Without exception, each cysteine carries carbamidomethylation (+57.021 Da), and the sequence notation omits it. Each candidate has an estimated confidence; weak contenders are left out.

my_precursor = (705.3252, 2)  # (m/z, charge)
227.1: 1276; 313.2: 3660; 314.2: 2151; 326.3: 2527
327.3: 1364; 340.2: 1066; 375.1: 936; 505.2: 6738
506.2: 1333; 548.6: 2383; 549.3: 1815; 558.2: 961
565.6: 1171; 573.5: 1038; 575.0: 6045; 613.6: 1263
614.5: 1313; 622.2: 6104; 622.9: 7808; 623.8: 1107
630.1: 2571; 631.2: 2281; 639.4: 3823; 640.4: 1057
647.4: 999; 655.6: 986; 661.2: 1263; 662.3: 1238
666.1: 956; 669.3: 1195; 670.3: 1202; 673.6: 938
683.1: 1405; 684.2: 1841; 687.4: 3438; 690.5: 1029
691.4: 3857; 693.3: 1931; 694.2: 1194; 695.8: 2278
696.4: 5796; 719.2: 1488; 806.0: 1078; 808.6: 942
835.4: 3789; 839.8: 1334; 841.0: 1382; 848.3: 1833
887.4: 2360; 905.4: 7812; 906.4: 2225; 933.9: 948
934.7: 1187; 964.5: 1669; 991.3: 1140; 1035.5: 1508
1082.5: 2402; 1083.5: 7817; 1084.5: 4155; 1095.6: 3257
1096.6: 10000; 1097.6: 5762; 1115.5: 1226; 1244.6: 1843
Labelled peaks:
m/z 375.1: b3
m/z 505.2: y4
m/z 506.2: y4 13C
m/z 575.0: b5
m/z 691.4: y5
m/z 696.4: prec-H2O++
m/z 719.2: b7
m/z 835.4: y7
m/z 887.4: b8-H2O
m/z 905.4: b8
m/z 906.4: b8 13C
m/z 964.5: y8
m/z 1035.5: y9
m/z 1115.5: b10
m/z 1244.6: b11
Top hit: TCLAEGSWPLEF
Est. probability: 0.99
Mods: only the fixed ones
Monoisotopic mass: 1408.6333 Da
Error: +1.8 ppm
Intensity explained: 30%
Protein match: Protein sidekick-1 (SDK1, Q7Z5N4)
Protein positions: 125-136
Order taken from the database: T1-L3, G6-S7, P9-L10

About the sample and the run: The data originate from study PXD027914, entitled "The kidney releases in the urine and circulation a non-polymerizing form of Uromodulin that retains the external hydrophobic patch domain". The material is from Homo sapiens. Conditions of this sample: method: Orbitrap Fusion Lumos, chymotrypsin digest, CID. The peptides come from proteins digested with chymotrypsin. Precursor fragmentation: CID. Fragment tolerance: 0.5 m/z.